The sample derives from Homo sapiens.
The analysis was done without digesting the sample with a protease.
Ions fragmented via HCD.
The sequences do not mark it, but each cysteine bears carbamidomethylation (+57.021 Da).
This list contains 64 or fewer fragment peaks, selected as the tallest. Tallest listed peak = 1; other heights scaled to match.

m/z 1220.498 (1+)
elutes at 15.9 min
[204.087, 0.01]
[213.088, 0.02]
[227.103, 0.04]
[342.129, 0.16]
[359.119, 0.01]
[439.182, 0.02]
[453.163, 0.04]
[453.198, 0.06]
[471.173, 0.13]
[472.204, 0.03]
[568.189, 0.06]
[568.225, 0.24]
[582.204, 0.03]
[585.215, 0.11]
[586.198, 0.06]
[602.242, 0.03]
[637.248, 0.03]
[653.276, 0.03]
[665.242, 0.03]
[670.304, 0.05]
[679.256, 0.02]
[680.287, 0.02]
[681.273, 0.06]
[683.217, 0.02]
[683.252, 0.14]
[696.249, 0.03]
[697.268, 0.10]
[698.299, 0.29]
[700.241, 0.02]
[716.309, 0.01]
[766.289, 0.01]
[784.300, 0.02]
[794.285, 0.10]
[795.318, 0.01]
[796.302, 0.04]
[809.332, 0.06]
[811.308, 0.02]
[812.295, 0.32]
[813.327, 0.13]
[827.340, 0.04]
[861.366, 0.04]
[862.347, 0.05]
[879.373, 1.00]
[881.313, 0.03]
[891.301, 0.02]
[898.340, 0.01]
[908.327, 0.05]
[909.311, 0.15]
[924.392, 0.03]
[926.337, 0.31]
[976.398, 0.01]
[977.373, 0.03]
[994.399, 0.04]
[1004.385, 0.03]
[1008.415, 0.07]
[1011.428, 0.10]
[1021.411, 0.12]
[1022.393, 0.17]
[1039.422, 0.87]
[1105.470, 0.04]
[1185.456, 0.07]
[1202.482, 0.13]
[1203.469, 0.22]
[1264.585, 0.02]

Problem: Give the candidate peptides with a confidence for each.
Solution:
#1 DPEPEDENLY (secure)

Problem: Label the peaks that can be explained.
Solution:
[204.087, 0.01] n/a
[213.088, 0.02] b2
[227.103, 0.04] PE internal
[342.129, 0.16] b3
[359.119, 0.01] DEN internal
[439.182, 0.02] b4
[453.163, 0.04] n/a
[453.198, 0.06] PEPE internal
[471.173, 0.13] EPED internal
[472.204, 0.03] DENL internal
[568.189, 0.06] n/a
[568.225, 0.24] b5
[582.204, 0.03] n/a
[585.215, 0.11] PEDEN internal
[586.198, 0.06] n/a
[602.242, 0.03] n/a
[637.248, 0.03] n/a
[653.276, 0.03] y5
[665.242, 0.03] b6-H2O
[670.304, 0.05] n/a
[679.256, 0.02] n/a
[680.287, 0.02] n/a
[681.273, 0.06] n/a
[683.217, 0.02] n/a
[683.252, 0.14] b6
[696.249, 0.03] n/a
[697.268, 0.10] PEPEDE internal
[698.299, 0.29] PEDENL internal
[700.241, 0.02] n/a
[716.309, 0.01] n/a
[766.289, 0.01] n/a
[784.300, 0.02] a7
[794.285, 0.10] b7-H2O
[795.318, 0.01] n/a
[796.302, 0.04] n/a
[809.332, 0.06] n/a
[811.308, 0.02] n/a
[812.295, 0.32] b7
[813.327, 0.13] n/a
[827.340, 0.04] n/a
[861.366, 0.04] y7-H2O
[862.347, 0.05] y7-NH3
[879.373, 1.00] y7
[881.313, 0.03] n/a
[891.301, 0.02] n/a
[898.340, 0.01] a8
[908.327, 0.05] b8-H2O
[909.311, 0.15] b8-NH3
[924.392, 0.03] n/a
[926.337, 0.31] b8
[976.398, 0.01] n/a
[977.373, 0.03] n/a
[994.399, 0.04] n/a
[1004.385, 0.03] n/a
[1008.415, 0.07] y8
[1011.428, 0.10] a9
[1021.411, 0.12] b9-H2O
[1022.393, 0.17] b9-NH3
[1039.422, 0.87] b9
[1105.470, 0.04] y9
[1185.456, 0.07] n/a
[1202.482, 0.13] parent-H2O
[1203.469, 0.22] parent-NH3
[1264.585, 0.02] n/a

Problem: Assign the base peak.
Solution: What appears at m/z 879.373 is y7, namely the last 7 residues (PEDENLY), charge 1+.

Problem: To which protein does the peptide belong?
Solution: NADH dehydrogenase [ubiquinone] 1 beta subcomplex subunit 11, mitochondrial (NDUFB11, Q9NX14), residues 58 to 67.

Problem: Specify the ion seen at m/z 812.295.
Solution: The annotation at m/z 812.295 is b7, which stands for the first 7 residues (DPEPEDE), charge 1+.